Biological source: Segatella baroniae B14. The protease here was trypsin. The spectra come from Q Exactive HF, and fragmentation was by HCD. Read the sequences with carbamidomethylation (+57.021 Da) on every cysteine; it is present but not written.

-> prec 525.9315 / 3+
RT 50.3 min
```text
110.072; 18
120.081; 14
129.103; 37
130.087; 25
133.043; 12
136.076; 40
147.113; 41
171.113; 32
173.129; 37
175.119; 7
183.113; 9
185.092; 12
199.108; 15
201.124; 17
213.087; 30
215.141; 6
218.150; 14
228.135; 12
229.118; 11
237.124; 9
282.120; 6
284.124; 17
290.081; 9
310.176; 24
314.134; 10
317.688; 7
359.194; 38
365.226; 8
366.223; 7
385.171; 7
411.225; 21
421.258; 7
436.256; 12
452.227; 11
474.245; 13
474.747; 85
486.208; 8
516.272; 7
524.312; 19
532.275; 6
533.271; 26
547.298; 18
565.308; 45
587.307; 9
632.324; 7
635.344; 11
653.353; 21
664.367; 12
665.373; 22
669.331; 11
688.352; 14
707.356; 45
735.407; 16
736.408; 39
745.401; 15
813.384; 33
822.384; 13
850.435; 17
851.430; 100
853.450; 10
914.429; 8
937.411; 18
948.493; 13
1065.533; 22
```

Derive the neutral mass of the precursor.
The calculation (m/z − 1.00728) × 3 returns 1574.773 Da.

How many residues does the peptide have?
Peptide length = 14 residues.

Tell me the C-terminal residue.
K (lysine).

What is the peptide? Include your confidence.
LGIHGSPTCELTYK 99%

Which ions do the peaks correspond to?
147.113 is y1; 310.176 is y2; 411.225 is y3; 524.312 is y4; 653.353 is y5; 813.384 is y6; 914.429 is y7; 171.113 is b2; 421.258 is b4; 565.308 is b6; 129.103 is y1-H2O; 130.087 is y1-NH3; 635.344 is y5-H2O; 547.298 is b6-H2O; 745.401 is b8-H2O; 282.120 is HGS internal; 110.072 is immonium H; 133.043 is immonium C(cam); 136.076 is immonium Y
Likely also present: TPDAVEAFAK/2 at m/z 524.77, with 199.108 is b2; 218.150 is y2; 314.134 is b3; 385.171 is b4; 436.256 is y4; 664.367 is y6; 735.407 is y7; 850.435 is y8